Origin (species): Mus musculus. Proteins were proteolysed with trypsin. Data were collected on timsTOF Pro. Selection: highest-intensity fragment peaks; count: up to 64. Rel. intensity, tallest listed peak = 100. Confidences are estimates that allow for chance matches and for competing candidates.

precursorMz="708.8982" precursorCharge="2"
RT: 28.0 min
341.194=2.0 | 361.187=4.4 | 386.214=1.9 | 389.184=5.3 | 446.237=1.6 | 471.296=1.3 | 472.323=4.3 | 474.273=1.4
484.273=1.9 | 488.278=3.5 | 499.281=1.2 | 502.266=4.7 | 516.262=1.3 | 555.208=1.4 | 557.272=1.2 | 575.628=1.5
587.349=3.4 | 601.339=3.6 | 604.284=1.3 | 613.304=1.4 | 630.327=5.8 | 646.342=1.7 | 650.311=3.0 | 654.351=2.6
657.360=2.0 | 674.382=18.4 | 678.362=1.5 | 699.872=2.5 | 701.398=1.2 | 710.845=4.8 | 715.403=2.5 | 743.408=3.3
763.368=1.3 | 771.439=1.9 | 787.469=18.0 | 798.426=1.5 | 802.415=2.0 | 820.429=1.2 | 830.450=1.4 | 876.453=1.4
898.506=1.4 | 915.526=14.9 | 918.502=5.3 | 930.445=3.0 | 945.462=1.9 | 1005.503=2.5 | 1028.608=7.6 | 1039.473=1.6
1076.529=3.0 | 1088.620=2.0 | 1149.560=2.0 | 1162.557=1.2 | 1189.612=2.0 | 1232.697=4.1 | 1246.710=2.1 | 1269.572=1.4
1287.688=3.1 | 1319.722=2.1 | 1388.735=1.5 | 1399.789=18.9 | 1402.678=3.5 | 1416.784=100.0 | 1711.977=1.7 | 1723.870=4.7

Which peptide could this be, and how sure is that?
PSGFLQISDALIR
Confidence: very high

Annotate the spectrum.
a4	361.187
b4	389.184
int GFLQ	446.237
y4	472.323
a5	474.273
b5	502.266
y5	587.349
b6-NH3	613.304
b6	630.327
y6-NH3	657.360
y6	674.382
b7	743.408
y7	787.469
b8	830.450
y8-NH3	898.506
y8	915.526
b9	945.462
y9	1028.608
y11	1232.697
y12	1319.722
parent	1416.784

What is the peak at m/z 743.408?
m/z 743.408 is due to b7, that is, the first 7 residues (PSGFLQI), charge 1+.

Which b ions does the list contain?
b4, b5, b6, b7, b8 and b9.

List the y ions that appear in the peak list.
y4, y5, y6, y7, y8, y9, y11 and y12.

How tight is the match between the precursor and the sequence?
The mass error is +3.2 ppm, as the calculated m/z is 708.8959.